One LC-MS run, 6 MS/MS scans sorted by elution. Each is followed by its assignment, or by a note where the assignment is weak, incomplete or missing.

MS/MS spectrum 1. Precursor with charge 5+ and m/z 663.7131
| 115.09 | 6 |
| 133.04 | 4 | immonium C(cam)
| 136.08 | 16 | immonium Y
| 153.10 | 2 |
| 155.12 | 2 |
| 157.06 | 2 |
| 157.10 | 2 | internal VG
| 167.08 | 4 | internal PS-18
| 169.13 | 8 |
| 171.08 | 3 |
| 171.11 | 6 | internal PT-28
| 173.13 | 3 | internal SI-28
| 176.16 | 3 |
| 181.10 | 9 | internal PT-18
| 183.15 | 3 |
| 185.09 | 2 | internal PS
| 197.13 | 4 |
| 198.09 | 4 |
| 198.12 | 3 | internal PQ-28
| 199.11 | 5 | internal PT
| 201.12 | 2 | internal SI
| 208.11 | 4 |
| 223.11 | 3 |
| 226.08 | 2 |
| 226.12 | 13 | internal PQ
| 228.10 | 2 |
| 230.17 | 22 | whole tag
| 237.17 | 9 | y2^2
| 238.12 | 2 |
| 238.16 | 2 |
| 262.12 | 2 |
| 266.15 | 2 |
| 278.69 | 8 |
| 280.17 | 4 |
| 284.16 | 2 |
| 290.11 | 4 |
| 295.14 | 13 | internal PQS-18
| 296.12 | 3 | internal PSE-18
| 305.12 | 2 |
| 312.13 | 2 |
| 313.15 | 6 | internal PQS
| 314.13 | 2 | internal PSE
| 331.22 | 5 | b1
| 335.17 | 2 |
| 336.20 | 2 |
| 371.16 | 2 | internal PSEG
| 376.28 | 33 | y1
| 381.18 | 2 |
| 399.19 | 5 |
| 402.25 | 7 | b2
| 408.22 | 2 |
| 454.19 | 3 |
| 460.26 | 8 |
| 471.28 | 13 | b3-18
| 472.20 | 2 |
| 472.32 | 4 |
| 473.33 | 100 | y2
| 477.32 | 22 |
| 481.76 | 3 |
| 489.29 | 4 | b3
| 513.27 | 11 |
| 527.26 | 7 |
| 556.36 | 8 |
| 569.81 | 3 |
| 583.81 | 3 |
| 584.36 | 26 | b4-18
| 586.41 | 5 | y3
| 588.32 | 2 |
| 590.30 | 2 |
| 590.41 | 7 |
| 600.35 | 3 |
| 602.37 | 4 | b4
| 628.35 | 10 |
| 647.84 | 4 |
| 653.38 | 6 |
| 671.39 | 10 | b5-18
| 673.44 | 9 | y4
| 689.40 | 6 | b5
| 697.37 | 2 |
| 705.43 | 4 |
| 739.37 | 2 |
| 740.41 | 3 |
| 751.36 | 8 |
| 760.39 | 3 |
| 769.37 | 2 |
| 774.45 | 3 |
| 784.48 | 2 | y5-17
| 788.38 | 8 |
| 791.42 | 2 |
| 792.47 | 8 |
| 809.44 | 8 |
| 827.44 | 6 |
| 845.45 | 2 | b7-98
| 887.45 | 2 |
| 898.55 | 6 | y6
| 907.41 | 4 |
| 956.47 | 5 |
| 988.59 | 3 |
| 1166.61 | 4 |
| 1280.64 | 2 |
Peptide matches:
1. [+229.1629]-TASISSS[+79.9663]PSEGT[+79.9663]PTVGSYGC[+57.0215]TPQSLPK[+229.1629] - very low
2. [+229.1629]-TASISSS[+79.9663]PSEGTPTVGSYGC[+57.0215]T[+79.9663]PQSLPK[+229.1629] - very low
3. [+229.1629]-TASISS[+79.9663]SPSEGT[+79.9663]PTVGSYGC[+57.0215]TPQSLPK[+229.1629] - very low
4. [+229.1629]-TASIS[+79.9663]SSPSEGT[+79.9663]PTVGSYGC[+57.0215]TPQSLPK[+229.1629] - very low
The peaks do not settle the modification site.

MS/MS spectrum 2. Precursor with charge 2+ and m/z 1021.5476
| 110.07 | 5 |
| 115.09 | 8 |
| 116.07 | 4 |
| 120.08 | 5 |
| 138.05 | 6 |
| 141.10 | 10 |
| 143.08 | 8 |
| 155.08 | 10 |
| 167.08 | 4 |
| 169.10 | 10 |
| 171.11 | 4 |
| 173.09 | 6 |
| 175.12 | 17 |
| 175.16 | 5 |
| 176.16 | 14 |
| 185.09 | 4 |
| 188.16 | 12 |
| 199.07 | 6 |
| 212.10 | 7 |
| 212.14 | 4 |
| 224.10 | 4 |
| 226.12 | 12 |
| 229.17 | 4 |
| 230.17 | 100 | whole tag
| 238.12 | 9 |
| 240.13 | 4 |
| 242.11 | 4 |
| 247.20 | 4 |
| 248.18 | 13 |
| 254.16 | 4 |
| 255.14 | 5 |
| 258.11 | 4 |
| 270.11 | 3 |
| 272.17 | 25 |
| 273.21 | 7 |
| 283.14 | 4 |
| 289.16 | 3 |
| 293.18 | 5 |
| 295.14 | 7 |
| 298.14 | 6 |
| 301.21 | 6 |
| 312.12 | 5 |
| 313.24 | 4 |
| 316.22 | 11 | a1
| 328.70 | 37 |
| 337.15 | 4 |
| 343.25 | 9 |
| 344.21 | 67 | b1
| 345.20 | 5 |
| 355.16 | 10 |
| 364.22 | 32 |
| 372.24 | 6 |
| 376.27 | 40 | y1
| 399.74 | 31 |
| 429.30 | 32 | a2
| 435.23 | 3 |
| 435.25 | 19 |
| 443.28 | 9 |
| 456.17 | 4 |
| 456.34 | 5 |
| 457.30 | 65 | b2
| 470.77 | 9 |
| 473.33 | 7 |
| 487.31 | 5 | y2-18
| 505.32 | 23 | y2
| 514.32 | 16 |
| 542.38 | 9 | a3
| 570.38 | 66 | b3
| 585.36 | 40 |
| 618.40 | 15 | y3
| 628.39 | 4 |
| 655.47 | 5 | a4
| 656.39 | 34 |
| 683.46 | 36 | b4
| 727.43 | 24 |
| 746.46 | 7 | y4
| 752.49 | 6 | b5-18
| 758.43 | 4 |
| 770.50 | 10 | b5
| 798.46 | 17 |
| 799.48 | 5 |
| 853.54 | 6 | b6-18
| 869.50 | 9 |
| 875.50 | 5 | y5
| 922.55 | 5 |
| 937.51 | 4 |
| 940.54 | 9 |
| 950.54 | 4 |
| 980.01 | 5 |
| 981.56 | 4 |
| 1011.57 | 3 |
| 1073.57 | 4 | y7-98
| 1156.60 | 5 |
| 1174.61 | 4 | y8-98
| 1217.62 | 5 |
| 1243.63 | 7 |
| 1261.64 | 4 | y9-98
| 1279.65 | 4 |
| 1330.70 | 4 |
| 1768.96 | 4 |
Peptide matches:
1. [+229.1629]-NLLLSTS[+79.9663]EEQIEK[+229.1629] - moderate
2. [+229.1629]-NLLLST[+79.9663]SEEQIEK[+229.1629] - very low
The peaks do not settle the modification site.
Protein match: Interferon alpha/beta receptor 1 (IFNAR1, P17181)

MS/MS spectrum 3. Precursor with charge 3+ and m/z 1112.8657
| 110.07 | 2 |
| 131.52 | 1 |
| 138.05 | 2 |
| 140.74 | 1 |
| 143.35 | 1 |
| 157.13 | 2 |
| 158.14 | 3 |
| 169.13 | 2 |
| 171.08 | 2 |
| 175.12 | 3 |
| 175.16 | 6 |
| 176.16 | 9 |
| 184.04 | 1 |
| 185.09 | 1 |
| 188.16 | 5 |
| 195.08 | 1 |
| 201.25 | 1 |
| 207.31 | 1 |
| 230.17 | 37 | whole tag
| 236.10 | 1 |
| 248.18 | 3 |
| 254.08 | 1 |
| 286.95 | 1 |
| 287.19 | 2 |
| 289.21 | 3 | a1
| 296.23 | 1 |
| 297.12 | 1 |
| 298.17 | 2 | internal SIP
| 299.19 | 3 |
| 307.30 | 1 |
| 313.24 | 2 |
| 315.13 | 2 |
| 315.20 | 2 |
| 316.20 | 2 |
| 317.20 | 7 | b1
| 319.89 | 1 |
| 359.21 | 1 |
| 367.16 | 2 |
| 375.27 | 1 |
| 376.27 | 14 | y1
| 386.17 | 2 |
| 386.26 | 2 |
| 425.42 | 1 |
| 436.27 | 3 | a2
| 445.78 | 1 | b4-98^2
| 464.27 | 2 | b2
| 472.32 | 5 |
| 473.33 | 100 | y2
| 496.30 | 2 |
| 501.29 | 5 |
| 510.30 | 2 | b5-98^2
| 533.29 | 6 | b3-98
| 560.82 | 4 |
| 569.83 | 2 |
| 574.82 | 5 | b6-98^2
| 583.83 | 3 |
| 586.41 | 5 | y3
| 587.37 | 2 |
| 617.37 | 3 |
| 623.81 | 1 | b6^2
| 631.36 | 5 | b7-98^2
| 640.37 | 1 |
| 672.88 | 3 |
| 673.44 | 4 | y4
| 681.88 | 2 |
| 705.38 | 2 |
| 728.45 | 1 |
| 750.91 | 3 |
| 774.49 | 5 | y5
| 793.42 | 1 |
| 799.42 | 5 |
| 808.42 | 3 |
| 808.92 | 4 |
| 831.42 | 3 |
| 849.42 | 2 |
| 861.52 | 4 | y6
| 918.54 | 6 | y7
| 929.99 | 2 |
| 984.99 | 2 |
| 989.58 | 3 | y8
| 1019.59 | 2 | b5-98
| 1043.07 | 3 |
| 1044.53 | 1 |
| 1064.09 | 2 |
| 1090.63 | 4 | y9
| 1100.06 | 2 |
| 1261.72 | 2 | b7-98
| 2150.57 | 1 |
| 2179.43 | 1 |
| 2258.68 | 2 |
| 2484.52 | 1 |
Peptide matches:
1. [+229.1629]-SFS[+79.9663]K[+229.1629]EELM[+15.9949]SS[+79.9663]DLEETAGSTSIPK[+229.1629] - low
2. [+229.1629]-SFS[+79.9663]K[+229.1629]EELM[+15.9949]S[+79.9663]SDLEETAGSTSIPK[+229.1629] - low
3. [+229.1629]-SFS[+79.9663]K[+229.1629]EELM[+15.9949]SSDLEET[+79.9663]AGSTSIPK[+229.1629] - very low
The peaks do not settle the modification site.
Protein match: Nucleolar protein 56 (NOP56, O00567)

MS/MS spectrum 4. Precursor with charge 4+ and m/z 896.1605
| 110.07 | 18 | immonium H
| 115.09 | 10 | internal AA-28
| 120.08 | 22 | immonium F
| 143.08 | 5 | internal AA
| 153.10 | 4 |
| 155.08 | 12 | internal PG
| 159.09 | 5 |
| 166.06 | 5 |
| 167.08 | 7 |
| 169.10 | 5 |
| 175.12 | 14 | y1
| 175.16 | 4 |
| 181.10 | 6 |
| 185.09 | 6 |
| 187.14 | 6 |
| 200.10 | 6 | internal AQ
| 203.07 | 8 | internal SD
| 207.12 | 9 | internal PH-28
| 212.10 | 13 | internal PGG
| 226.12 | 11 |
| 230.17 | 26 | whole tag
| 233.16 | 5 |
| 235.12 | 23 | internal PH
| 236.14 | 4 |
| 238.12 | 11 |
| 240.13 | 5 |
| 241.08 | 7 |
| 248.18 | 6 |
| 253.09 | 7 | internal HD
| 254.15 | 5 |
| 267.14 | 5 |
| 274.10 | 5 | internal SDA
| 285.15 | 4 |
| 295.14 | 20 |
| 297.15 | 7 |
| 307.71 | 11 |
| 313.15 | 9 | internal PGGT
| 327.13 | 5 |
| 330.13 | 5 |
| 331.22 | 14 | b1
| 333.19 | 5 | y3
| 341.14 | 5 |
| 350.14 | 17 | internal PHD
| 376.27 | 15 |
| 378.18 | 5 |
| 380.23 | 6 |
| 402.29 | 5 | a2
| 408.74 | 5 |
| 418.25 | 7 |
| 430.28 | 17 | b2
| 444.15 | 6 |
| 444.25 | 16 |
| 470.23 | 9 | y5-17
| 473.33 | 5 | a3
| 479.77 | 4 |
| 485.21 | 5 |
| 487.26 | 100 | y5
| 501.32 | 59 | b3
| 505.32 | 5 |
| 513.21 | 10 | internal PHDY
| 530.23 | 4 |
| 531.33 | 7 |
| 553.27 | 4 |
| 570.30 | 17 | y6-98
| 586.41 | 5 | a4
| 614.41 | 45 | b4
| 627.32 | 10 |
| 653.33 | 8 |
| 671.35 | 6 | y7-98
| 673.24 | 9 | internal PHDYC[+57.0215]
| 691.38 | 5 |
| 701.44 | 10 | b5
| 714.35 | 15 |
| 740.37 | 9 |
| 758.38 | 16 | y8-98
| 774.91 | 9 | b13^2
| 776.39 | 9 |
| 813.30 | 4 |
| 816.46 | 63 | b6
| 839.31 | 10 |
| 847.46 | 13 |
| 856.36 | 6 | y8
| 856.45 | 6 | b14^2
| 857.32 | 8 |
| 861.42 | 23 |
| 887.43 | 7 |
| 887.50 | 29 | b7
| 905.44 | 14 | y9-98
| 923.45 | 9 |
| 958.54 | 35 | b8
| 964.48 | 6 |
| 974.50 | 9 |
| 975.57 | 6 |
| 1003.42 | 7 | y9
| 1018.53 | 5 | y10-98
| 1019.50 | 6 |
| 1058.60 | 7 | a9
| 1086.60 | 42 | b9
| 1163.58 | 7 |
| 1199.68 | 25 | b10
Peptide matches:
1. [+229.1629]-TVAISDAAQLPHDYC[+57.0215]TT[+79.9663]PGGTLFSTT[+79.9663]PGGTR - low
2. [+229.1629]-TVAISDAAQLPHDYC[+57.0215]TTPGGT[+79.9663]LFSTT[+79.9663]PGGTR - very low
3. [+229.1629]-TVAISDAAQLPHDYC[+57.0215]T[+79.9663]TPGGTLFSTT[+79.9663]PGGTR - very low
4. [+229.1629]-TVAISDAAQLPHDY[+79.9663]C[+57.0215]TTPGGTLFSTT[+79.9663]PGGTR - very low
The peaks do not settle the modification site.
Protein match: Eukaryotic translation initiation factor 4E-binding protein 2 (EIF4EBP2, Q13542)

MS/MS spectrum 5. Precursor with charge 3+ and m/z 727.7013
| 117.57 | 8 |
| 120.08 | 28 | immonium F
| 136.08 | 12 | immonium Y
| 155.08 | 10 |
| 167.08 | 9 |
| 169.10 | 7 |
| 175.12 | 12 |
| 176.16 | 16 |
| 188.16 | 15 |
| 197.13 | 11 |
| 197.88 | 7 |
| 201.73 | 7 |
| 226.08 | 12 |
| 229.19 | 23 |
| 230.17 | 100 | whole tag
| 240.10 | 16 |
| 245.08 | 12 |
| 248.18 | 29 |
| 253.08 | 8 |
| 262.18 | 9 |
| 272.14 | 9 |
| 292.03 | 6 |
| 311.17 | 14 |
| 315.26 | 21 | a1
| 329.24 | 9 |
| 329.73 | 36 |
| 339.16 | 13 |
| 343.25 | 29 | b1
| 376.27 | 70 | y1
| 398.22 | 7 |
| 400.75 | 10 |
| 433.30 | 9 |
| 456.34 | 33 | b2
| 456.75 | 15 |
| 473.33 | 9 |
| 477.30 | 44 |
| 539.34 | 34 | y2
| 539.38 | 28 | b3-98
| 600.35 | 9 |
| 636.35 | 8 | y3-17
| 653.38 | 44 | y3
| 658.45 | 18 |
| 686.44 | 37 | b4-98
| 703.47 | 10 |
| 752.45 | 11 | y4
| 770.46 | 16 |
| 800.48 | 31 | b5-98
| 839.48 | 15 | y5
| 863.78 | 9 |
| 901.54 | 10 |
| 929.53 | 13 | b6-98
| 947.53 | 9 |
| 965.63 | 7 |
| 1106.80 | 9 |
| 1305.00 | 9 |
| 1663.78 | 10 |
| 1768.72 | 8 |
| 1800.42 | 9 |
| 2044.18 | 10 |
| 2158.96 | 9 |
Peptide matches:
1. [+229.1629]-LIT[+79.9663]FNEADESVNYK[+229.1629] - very high
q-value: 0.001
Protein match: BTB/POZ domain-containing protein KCTD18 (KCTD18, Q6PI47)
Stretches of unproven order: T3-E9

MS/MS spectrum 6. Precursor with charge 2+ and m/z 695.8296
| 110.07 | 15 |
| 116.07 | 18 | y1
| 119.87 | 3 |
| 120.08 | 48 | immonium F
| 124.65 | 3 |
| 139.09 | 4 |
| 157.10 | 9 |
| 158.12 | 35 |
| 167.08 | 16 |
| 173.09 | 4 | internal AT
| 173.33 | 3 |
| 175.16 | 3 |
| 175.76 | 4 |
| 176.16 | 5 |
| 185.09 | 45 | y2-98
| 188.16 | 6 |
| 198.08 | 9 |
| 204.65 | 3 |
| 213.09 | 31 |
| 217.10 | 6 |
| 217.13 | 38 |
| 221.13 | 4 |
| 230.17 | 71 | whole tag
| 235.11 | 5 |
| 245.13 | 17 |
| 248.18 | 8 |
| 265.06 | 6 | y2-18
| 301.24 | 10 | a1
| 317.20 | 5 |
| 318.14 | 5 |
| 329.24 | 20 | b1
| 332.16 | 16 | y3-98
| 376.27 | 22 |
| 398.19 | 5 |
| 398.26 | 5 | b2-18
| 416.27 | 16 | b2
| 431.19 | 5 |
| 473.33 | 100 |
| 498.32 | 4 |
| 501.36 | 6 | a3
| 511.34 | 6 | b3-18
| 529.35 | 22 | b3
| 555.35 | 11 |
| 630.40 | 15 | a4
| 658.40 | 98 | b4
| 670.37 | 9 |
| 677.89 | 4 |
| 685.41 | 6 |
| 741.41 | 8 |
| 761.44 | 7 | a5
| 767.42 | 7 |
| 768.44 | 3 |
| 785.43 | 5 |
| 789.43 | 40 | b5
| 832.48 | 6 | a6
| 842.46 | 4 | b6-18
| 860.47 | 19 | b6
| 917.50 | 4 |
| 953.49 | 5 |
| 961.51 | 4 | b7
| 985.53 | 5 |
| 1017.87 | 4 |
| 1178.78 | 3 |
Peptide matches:
1. [+229.1629]-VSLEMATFS[+79.9663]P - very high
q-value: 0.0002
Protein match: Zinc finger SWIM domain-containing protein 8 (ZSWIM8, A7E2V4)
Stretches of unproven order: F8-S9

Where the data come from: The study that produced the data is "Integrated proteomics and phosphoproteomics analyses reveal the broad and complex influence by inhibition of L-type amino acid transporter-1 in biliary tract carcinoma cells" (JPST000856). Species sampled: Homo sapiens. The digesting enzyme was trypsin. Mass spectrometer: Q Exactive.